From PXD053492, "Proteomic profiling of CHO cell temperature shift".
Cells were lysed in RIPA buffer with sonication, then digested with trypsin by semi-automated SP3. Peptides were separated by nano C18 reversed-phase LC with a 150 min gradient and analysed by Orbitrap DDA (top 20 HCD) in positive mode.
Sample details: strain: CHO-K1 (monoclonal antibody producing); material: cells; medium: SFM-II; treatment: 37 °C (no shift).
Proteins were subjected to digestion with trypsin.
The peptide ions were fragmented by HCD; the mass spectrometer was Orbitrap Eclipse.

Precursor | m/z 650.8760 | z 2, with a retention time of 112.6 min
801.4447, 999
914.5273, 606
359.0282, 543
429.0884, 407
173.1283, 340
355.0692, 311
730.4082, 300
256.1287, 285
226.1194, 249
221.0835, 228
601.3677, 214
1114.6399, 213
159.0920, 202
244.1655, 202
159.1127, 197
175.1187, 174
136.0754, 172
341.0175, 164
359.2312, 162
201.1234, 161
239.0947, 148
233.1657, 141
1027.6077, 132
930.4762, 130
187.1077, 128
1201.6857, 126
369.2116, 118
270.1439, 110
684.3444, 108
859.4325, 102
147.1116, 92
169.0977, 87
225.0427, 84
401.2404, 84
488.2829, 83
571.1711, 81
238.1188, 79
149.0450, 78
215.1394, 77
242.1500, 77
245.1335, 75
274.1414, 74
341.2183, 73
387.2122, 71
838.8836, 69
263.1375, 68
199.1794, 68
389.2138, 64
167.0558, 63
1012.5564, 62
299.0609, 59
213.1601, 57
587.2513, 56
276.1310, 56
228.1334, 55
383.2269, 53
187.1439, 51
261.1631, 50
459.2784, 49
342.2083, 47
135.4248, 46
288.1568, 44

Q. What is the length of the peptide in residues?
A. 12 residues long.

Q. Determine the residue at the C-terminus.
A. R, that is, arginine.

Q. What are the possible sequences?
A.
1) VSSLLAELEAIR	99%

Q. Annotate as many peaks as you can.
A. a2 159.11, b2-H2O 169.10, y1 175.12, b2 187.11, b3-H2O 256.13, int(SSL-H2O) 270.14, b3 274.14, int(SSL) 288.16, y3-NH3 342.21, b4-H2O 369.21, int(SSLL) 401.24, y4 488.28, y5 601.37, y6 730.41, y7 801.44, y8 914.53, y9 1027.61, y10 1114.64, y11 1201.69

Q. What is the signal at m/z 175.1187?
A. m/z 175.1187, ion y1, the last residue (R), charge 1+.